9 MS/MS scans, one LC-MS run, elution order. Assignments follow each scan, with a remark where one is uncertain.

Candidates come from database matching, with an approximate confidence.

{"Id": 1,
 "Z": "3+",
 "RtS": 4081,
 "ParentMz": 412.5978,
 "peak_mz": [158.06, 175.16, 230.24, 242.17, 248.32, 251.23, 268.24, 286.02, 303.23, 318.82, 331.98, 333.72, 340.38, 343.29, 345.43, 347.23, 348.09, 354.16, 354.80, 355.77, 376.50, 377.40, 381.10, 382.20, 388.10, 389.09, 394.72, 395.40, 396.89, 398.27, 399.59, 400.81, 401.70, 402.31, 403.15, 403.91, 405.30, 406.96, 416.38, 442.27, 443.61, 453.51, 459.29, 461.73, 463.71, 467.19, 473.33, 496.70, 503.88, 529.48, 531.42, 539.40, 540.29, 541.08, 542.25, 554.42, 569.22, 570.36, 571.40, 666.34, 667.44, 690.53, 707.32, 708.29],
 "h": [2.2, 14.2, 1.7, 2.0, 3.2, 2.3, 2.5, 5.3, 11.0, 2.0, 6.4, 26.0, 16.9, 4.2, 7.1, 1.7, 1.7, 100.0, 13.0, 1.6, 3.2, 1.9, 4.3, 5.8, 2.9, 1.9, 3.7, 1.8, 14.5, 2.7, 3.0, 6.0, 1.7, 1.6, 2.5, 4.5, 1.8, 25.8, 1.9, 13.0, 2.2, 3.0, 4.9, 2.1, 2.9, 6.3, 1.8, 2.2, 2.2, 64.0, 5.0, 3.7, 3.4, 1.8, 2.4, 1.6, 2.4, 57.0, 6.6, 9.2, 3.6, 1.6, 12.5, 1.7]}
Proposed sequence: (tmt)-IVQHLIQR
Match confidence: almost certain, 99%
Modified residues: a TMT 6/10/11-plex tag on the N-terminus
Calculated monoisotopic mass: 1234.7713 Da
Order not shown by the fragments: none
Marked peaks: y1 +R at 175.16, y2 +Q at 303.23, y4 +LI at 529.48, y5 +H at 666.34, y5^2 at 333.72, b1 +(tmt)-I at 343.29, b2 +V at 442.27, b3 +Q at 570.36, b4 +H at 707.32, b4^2 at 354.16, b7^2 +LIQ at 531.42, p-H2O^3 at 406.96, b3 iso1 at 571.40, y5 iso1 at 667.44, b4 iso1 at 708.29

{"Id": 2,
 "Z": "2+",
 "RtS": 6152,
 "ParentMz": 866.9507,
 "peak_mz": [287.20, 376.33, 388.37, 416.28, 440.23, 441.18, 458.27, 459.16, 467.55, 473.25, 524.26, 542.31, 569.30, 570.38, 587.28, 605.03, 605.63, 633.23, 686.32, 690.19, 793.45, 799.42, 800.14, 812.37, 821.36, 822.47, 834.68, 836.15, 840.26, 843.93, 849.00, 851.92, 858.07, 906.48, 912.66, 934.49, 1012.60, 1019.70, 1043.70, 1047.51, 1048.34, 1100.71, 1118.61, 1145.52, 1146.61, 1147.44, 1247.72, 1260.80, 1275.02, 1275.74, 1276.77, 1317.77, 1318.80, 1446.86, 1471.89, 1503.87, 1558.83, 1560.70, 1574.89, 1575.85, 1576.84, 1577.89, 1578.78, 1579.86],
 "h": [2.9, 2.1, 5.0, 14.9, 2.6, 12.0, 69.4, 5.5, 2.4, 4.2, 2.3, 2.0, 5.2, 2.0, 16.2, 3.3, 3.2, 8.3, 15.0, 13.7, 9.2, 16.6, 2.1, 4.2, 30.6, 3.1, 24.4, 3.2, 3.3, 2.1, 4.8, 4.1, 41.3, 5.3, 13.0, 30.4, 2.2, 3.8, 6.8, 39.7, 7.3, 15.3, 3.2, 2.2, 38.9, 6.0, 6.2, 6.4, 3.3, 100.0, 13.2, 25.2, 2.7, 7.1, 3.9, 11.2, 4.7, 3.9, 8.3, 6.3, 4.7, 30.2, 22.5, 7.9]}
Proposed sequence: (tmt)-GEGC(cam)GMLLVEPVSR
Match confidence: almost certain, 99%
Modified residues: a TMT 6/10/11-plex tag on the N-terminus and carbamidomethylation on C4
Calculated monoisotopic mass: 1731.8851 Da
Order not shown by the fragments: P11-V12
Marked peaks: y4 at 458.27, y5 +E at 587.28, y6 +V at 686.32, y7 +L at 799.42, y8 +L at 912.66, y9 +M at 1043.70, y10 +G at 1100.71, y11 +C(cam) at 1260.80, y12 +G at 1317.77, y13 +E at 1446.86, b1 +(tmt)-G at 287.20, b2 +E at 416.28, b3 +G at 473.25, b4 +C(cam) at 633.23, b5 +G at 690.19, b6 +M at 821.36, b7 +L at 934.49, b8 +L at 1047.51, b9 +V at 1146.61, b10 +E at 1275.74, b12 +PV at 1471.89, b13 +S at 1558.83, y4-H2O at 440.23, y4-NH3 at 441.18, y5-H2O at 569.30, a2 at 388.37, a6 at 793.45, a7 at 906.48, a9 at 1118.61, a10 at 1247.72, p-H2O^2 at 858.07, y4 iso1 at 459.16, b6 iso1 at 822.47, b8 iso1 at 1048.34, b9 iso1 at 1147.44, b10 iso1 at 1276.77, y12 iso1 at 1318.80

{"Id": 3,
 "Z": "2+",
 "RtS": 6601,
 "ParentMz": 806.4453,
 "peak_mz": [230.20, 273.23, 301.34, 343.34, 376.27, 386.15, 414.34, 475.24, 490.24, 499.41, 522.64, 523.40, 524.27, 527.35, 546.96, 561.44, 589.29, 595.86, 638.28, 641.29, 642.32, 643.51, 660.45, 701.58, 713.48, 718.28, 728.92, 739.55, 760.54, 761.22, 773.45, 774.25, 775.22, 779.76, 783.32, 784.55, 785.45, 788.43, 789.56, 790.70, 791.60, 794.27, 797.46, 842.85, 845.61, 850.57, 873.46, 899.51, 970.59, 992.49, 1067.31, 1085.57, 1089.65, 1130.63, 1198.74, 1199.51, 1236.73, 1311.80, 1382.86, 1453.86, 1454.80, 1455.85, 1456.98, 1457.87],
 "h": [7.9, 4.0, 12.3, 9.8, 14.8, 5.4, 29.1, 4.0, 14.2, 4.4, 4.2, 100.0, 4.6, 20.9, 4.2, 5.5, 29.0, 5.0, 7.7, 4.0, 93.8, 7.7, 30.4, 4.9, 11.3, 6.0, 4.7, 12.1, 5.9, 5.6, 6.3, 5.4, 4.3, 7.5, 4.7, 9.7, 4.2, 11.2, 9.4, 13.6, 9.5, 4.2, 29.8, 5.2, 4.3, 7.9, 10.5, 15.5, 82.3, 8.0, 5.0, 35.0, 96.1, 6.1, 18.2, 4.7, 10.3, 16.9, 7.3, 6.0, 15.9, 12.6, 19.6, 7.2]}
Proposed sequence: (tmt)-ALLDAC(cam)TDFK(tmt)
Match confidence: almost certain, 99%
Modified residues: a TMT 6/10/11-plex tag on the N-terminus, carbamidomethylation on C6 and a TMT 6/10/11-plex tag on K10
Calculated monoisotopic mass: 1610.8744 Da
Order not shown by the fragments: none
Marked peaks: y1 +K(tmt) at 376.27, y2 +F at 523.40, y3 +D at 638.28, y4 +T at 739.55, y5 +C(cam) at 899.51, y6 +A at 970.59, y7 +D at 1085.57, y8 +L at 1198.74, y9 +L at 1311.80, b1 +(tmt)-A at 301.34, b2 +L at 414.34, b3 +L at 527.35, b4 +D at 642.32, b5 +A at 713.48, b6 +C(cam) at 873.46, b8 +TD at 1089.65, b9 +F at 1236.73, a1 at 273.23, a3 at 499.41, a6 at 845.61, p-H2O^2 at 797.46, y2 iso1 at 524.27, b4 iso1 at 643.51

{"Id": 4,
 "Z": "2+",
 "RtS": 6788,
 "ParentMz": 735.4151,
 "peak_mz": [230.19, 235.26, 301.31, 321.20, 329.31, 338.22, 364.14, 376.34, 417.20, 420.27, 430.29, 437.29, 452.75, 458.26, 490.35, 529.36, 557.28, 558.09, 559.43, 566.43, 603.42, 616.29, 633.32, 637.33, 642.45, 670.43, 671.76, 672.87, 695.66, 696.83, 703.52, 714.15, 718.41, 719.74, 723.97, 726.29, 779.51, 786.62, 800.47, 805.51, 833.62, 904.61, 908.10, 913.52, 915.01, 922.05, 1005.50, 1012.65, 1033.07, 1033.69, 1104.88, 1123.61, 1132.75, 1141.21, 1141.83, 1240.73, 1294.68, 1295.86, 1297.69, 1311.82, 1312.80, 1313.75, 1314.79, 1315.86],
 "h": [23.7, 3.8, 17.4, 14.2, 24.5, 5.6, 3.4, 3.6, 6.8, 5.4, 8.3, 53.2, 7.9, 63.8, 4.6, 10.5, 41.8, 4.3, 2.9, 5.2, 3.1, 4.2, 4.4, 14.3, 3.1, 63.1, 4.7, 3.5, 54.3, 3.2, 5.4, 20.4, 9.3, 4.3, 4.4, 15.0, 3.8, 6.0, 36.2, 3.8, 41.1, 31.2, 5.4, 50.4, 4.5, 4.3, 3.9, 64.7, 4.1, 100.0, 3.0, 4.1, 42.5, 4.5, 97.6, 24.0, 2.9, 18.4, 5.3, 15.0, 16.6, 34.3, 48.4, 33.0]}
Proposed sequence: (tmt)-VEVIYAEVYR
Match confidence: almost certain, 99%
Modified residues: a TMT 6/10/11-plex tag on the N-terminus
Calculated monoisotopic mass: 1468.8129 Da
Order not shown by the fragments: none
Marked peaks: y2 +YR at 338.22, y3 +V at 437.29, y4 +E at 566.43, y5 +A at 637.33, y6 +Y at 800.47, y7 +I at 913.52, y8 +V at 1012.65, y9 +E at 1141.83, b1 +(tmt)-V at 329.31, b2 +E at 458.26, b3 +V at 557.28, b4 +I at 670.43, b5 +Y at 833.62, b6 +A at 904.61, b7 +E at 1033.69, b8 +V at 1132.75, b9 +Y at 1295.86, y2-NH3 at 321.20, y3-NH3 at 420.27, y9-H2O at 1123.61, a1 at 301.31, a2 at 430.29, a3 at 529.36, a4 at 642.45, a5 at 805.51, p-H2O^2 at 726.29, b3 iso1 at 558.09

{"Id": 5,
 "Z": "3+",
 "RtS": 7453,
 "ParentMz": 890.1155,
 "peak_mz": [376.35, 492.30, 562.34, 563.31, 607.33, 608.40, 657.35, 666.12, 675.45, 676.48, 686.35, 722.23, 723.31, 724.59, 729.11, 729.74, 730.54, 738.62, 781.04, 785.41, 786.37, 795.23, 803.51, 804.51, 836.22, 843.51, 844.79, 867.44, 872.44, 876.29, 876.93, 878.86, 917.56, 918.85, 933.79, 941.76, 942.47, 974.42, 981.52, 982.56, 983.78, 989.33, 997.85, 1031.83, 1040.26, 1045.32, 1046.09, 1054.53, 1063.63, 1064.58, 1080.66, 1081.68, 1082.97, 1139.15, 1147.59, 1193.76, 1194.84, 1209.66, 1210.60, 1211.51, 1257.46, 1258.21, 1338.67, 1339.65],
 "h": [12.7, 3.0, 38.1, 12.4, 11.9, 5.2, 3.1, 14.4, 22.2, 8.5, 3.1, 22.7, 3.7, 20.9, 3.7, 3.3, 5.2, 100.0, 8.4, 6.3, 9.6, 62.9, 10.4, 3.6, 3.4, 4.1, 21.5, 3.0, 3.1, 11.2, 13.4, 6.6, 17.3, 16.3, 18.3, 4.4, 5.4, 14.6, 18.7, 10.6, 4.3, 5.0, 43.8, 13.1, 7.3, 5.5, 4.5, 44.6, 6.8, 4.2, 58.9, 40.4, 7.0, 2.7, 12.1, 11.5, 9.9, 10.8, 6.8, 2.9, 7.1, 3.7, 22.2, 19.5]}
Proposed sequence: (tmt)-YVDDSGDVEEHIYNQIWK(tmt)
Match confidence: almost certain, 99%
Modified residues: a TMT 6/10/11-plex tag on the N-terminus and a TMT 6/10/11-plex tag on K18
Calculated monoisotopic mass: 2667.3222 Da
Order not shown by the fragments: Y1-V2, S5-D7, V8-E9
Marked peaks: y1 +K(tmt) at 376.35, y2 +W at 562.34, y3 +I at 675.45, y4 +Q at 803.51, y5 +N at 917.56, y6 +Y at 1080.66, y7 +I at 1193.76, y8^2 +H at 666.12, y9^2 +E at 730.54, y11^2 +VE at 844.79, y14^2 +SGD at 974.42, y15^2 +D at 1031.83, b2 +(tmt)-YV at 492.30, b3 +D at 607.33, b7 at 981.52, b9 +VE at 1209.66, b10 +E at 1338.67, b11^2 +H at 738.62, b13^2 +IY at 876.29, b14^2 +N at 933.79, b15^2 +Q at 997.85, y6-NH3 at 1063.63, b13-H2O^2 at 867.44, y10^2 or b12^2 at 795.23, y2 iso1 at 563.31, b3 iso1 at 608.40, y3 iso1 at 676.48, y4 iso1 at 804.51, b7 iso1 at 982.56, y6-NH3 iso1 at 1064.58, y6 iso1 at 1081.68, y7 iso1 at 1194.84, b9 iso1 at 1210.60, b10 iso1 at 1339.65

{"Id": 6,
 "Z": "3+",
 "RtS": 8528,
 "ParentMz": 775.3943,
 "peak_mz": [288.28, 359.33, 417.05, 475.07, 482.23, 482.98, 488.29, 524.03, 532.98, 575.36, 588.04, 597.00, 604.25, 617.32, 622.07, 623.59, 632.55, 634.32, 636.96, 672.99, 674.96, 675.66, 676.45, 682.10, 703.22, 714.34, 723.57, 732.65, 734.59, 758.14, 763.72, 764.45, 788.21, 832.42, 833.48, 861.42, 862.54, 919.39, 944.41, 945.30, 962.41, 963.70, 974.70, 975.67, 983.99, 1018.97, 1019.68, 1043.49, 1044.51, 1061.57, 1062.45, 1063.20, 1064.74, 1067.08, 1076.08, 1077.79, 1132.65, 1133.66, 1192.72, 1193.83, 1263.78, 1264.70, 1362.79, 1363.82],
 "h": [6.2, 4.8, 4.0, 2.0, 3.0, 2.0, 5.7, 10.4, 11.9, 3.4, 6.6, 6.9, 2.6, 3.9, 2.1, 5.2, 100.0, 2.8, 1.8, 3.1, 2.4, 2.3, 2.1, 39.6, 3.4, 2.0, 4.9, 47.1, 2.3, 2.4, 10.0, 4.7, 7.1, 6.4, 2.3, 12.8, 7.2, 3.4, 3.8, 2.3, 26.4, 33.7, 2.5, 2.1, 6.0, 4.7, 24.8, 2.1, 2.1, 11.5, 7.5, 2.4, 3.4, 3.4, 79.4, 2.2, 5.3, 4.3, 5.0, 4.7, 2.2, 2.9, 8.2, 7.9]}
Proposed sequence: (tmt)-VFVQEMTQAVTEDEEAIR
Match confidence: almost certain, 99%
Modified residues: a TMT 6/10/11-plex tag on the N-terminus
Calculated monoisotopic mass: 2323.1569 Da
Order not shown by the fragments: V1-V3, Q4-M6, E12-D13, I17-R18
Marked peaks: y2 +IR at 288.28, y3 +A at 359.33, y4 +E at 488.29, y5 +E at 617.32, y7 +ED at 861.42, y8 +T at 962.41, y9 +V at 1061.57, y10 +A at 1132.65, b3 +(tmt)-VFV at 575.36, b6 +QEM at 963.70, b7 +T at 1064.74, b7^2 at 532.98, b8 +Q at 1192.72, b9 +A at 1263.78, b9^2 at 632.55, b10 +V at 1362.79, b10^2 at 682.10, b11^2 +T at 732.65, y9-NH3 at 1044.51, b7-H2O^2 at 524.03, y7 iso1 at 862.54, y9 iso1 at 1062.45, y10 iso1 at 1133.66, b10 iso1 at 1363.82

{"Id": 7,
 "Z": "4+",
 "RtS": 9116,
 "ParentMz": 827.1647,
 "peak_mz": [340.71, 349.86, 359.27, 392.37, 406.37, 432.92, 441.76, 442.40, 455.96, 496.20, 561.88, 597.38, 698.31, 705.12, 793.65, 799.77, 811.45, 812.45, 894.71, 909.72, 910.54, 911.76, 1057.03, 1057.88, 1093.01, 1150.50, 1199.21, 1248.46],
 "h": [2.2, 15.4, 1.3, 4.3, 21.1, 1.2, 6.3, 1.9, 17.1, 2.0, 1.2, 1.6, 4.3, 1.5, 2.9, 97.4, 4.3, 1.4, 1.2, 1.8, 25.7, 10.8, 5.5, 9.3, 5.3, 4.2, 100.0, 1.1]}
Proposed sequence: (tmt)-EHSDLVPDAPDLIYALLAEEHDGLC(cam)QR
Match confidence: highly likely, 90%
Modified residues: a TMT 6/10/11-plex tag on the N-terminus and carbamidomethylation on C25
Calculated monoisotopic mass: 3304.6237 Da
Order not shown by the fragments: H2-D4, P10-R27
Marked peaks: y18^2 at 1057.03, y19^2 +A at 1093.01, y20^2 +D at 1150.50, y21^3 +P at 799.77, b1 +(tmt)-E at 359.27, b4 +HSD at 698.31, b4^2 at 349.86, b5 +L at 811.45, b5^2 at 406.37, b6 +V at 910.54, b6^2 at 455.96, b4-H2O^2 at 340.71, b5 iso1 at 812.45

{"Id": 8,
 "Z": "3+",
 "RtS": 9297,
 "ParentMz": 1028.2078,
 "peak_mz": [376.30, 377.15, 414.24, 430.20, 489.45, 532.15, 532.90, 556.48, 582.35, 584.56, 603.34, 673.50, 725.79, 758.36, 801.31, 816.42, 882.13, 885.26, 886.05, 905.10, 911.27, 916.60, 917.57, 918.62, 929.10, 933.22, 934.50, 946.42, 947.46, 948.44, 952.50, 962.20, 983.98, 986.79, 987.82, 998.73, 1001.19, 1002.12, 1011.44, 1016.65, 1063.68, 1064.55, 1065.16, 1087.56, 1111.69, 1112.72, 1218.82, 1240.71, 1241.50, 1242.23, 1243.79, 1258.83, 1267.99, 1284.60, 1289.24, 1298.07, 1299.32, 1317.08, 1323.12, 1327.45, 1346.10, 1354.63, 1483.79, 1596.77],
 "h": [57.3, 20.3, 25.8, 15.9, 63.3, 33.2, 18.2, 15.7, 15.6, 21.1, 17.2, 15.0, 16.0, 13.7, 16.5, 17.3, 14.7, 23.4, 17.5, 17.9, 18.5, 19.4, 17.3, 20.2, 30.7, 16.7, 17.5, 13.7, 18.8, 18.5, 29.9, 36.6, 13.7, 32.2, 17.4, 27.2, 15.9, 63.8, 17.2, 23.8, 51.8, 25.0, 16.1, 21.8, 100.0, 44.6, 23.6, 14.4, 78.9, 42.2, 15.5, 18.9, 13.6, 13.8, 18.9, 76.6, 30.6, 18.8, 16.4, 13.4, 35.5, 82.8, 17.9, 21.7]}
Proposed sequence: (tmt)-ALPASSEIIGM(ox)DFC(cam)QGMLDQAIIK(tmt)
Match confidence: more likely than not, 80%
Could also be: (tmt)-ALPASSEIIGMDFC(cam)QGM(ox)LDQAIIK(tmt), less likely, 10%
Marked peaks under the best match: y1 +K(tmt) at 376.30, y2 +I at 489.45, y4 +AI at 673.50, y6 +DQ at 916.60, y10 at 1346.10, y15^2 at 986.79, b2 +(tmt)-AL at 414.24, b4 +PA at 582.35, b8 at 998.73, b9 +I at 1111.69, b16^2 at 962.20, b21^2 at 1241.50, b22^2 +I at 1298.07, b23^2 +I at 1354.63, y3-H2O at 584.56, y1 iso1 at 377.15, b9 iso1 at 1112.72

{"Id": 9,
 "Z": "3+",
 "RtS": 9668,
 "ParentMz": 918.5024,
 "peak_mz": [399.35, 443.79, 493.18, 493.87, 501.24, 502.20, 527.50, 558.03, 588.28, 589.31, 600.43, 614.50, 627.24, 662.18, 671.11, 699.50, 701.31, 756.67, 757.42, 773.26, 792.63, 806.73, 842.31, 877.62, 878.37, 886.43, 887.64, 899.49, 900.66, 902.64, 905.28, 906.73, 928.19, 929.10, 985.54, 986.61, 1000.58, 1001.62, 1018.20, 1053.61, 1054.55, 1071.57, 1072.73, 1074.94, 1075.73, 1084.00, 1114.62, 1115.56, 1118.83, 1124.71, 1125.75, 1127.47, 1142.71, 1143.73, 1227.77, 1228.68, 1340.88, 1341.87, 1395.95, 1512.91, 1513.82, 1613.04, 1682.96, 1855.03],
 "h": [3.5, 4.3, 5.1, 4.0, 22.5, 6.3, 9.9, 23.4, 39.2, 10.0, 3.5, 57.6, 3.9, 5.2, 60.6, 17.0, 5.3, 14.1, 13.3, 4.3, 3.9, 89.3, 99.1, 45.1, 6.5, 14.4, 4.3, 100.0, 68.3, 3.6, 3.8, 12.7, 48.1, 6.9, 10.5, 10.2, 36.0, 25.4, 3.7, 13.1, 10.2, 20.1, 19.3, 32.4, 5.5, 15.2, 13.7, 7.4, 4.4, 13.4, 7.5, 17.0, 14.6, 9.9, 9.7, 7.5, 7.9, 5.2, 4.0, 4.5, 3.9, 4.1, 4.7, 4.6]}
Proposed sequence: (tmt)-VDGTNGIVEILGDVAATPTLSPSAAR
Match confidence: almost certain, 99%
Modified residues: a TMT 6/10/11-plex tag on the N-terminus
Calculated monoisotopic mass: 2752.4810 Da
Order not shown by the fragments: V1-G6, G12-D13, P18-T19, S21-R26
Marked peaks: y6 at 588.28, y7 +L at 701.31, y9 +PT at 899.49, y10 +T at 1000.58, y11 +A at 1071.57, y12 +A at 1142.71, b6 at 773.26, b7 +I at 886.43, b7^2 at 443.79, b8 +V at 985.54, b9 +E at 1114.62, b9^2 at 558.03, b10 +I at 1227.77, b10^2 at 614.50, b11 +L at 1340.88, b11^2 at 671.11, b13 +GD at 1512.91, b13^2 at 756.67, b14^2 +V at 806.73, b15 +A at 1682.96, b15^2 at 842.31, b16^2 +A at 877.62, b17 +T at 1855.03, b17^2 at 928.19, b20^2 +PTL at 1084.00, y11-H2O at 1053.61, b19-H2O^2 at 1018.20, y5 or b3 at 501.24, y23^2 or b21^2 at 1127.47, y6 iso1 at 589.31, y9 iso1 at 900.66, y10 iso1 at 1001.62, b9 iso1 at 1115.56, y12 iso1 at 1143.73, b10 iso1 at 1228.68, b11 iso1 at 1341.87, b13 iso1 at 1513.82

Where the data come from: The sample originates from Paratrimastix pyriformis. Experimental condition: material: cells; tmt channels: differential centrifugation subcellular fractions (LOPIT). The digesting enzyme was trypsin. These are CID spectra acquired on Orbitrap Fusion. Fragment m/z values are accurate only to about 0.5.